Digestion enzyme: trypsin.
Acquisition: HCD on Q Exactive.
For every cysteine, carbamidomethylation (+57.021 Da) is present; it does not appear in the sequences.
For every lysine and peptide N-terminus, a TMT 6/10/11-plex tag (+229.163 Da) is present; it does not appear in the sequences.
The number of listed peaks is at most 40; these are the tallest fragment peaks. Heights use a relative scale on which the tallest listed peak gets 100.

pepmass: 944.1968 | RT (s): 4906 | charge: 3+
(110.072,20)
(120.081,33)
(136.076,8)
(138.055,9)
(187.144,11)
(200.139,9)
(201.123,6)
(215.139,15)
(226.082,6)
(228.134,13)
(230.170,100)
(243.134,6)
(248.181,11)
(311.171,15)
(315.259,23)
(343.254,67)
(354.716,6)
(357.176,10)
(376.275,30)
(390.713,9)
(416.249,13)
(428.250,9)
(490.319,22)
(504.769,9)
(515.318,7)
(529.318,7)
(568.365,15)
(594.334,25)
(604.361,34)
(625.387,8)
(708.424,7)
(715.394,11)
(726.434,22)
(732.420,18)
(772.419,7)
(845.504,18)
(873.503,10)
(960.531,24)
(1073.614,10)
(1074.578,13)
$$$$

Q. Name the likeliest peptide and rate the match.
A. IPQGTFSNLENLTLLDLQNNK
Confidence: high

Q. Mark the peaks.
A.
- F immonium, 120.081
- internal LT-CO, 187.144
- internal NL-CO, 200.139
- internal LT, 215.139
- internal NL, 228.134
- whole tag, 230.170
- internal LE, 243.134
- a1, 315.259
- b1, 343.254
- internal NLE, 357.176
- y1, 376.275
- y2, 490.319
- b3, 568.365
- y3, 604.361
- b4, 625.387
- b5-H2O, 708.424
- y4-NH3, 715.394
- b5, 726.434
- y4, 732.420
- y5, 845.504
- b6, 873.503
- b7, 960.531
- y7, 1073.614
- b8, 1074.578

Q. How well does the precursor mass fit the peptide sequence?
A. +1.5 ppm, based on a calculated m/z of 944.1953.